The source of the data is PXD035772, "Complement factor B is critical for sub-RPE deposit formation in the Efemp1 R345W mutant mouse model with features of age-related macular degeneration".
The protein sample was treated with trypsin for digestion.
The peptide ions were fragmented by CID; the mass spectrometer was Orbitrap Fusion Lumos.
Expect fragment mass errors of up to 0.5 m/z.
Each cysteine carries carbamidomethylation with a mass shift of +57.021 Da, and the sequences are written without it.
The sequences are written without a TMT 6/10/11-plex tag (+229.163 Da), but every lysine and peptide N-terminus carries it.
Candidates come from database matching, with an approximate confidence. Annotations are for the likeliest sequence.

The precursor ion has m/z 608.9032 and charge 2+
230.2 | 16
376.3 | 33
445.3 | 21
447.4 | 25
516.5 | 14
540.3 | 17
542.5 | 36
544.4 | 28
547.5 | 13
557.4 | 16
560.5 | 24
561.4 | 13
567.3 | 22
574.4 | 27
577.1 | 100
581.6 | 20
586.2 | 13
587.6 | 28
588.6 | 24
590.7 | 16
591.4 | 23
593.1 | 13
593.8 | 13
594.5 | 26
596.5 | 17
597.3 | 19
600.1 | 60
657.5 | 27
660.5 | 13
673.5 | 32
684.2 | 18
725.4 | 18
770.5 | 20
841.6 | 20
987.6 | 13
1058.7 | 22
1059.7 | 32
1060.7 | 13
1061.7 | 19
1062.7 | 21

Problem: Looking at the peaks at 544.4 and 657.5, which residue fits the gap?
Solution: The gap is 113.1, which matches leucine or isoleucine (L/I), residue mass 113.1.

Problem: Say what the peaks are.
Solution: 376.3 (y1 +K), 447.4 (y2 +A), 560.5 (y3 +L), 673.5 (y4 +L), 445.3 (b2 +SQ), 544.4 (b3 +V), 657.5 (b4 +L), 770.5 (b5 +L), 841.6 (b6 +A), 542.5 (y3-H2O), 516.5 (a3), 600.1 (precursor-H2O^2)

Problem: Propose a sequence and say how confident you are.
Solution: SQVLLAK, 98%

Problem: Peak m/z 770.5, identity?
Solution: m/z 770.5: b5, the first 5 residues (SQVLL), charge 1+.

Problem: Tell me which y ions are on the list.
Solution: y1, y2, y3 and y4.